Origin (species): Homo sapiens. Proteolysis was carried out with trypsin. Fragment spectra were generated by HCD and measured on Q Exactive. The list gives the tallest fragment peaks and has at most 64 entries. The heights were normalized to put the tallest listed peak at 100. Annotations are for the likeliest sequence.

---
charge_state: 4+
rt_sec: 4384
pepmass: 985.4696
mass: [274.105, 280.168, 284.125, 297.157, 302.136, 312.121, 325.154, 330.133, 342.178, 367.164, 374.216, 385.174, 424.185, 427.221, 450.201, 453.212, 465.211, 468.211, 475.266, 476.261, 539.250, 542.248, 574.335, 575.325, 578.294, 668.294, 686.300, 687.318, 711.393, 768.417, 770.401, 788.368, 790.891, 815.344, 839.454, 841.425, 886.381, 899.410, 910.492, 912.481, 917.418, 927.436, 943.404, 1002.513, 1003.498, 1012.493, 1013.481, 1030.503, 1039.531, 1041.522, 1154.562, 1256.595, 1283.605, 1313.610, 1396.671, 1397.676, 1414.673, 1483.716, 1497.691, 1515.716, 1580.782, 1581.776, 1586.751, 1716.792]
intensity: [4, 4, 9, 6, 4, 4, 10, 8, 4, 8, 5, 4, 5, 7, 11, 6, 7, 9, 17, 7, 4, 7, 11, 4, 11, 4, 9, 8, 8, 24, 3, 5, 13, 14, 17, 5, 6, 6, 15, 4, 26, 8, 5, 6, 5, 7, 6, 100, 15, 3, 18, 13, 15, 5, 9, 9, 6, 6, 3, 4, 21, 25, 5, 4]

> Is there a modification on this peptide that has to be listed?
Yes (cyclisation to pyroglutamate on the N-terminus).

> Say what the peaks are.
y3 +QAR = 374.216, y4 +T = 475.266, y5 +V = 574.335, y6 +H = 711.393, y7 +G = 768.417, y8 +A = 839.454, y9 +A = 910.492, y10 +E = 1039.531, y11 +D = 1154.562, y12 +E = 1283.605, y14 +SL = 1483.716, y15 +P = 1580.782, y15 2+ = 790.891, y16 2+ +T = 841.425, y18 2+ +GD = 927.436, y20 2+ +GI = 1012.493, b4 = 325.154, b5 +Q = 453.212, b7 +PH = 687.318, b8 +T = 788.368, b9 +E = 917.418, b10 +I = 1030.503, b12 +PE = 1256.595, b13 +G = 1313.610, b14 +T = 1414.673, b15 +T = 1515.716, b16 +A = 1586.751, y20-H2O 2+ = 1003.498, b9-H2O = 899.410, b9-H2O 2+ = 450.201, b10-NH3 = 1013.481, b15-H2O = 1497.691, a4 = 297.157, a10 = 1002.513, int(GDT) = 274.105, int(PEG) = 284.125, int(TAE) = 302.136, int(AEE-H2O) = 312.121, int(AEE) = 330.133, int(AAAQ) = 342.178, int(PEGT) = 385.174, int(PSLE) = 427.221, int(PHTE) = 465.211, int(PSLED) = 542.248, int(PHTEI) = 578.294, y15 M+1 = 1581.776

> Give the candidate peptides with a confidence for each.
(-17.03)-QAAAQPHTEIPEGTTAEEAGIGDTPSLEDEAAGHVTQAR, probability 99%

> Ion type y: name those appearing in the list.
y3, y4, y5, y6, y7, y8, y9, y10, y11, y12, y14, y15, y16, y18 and y20.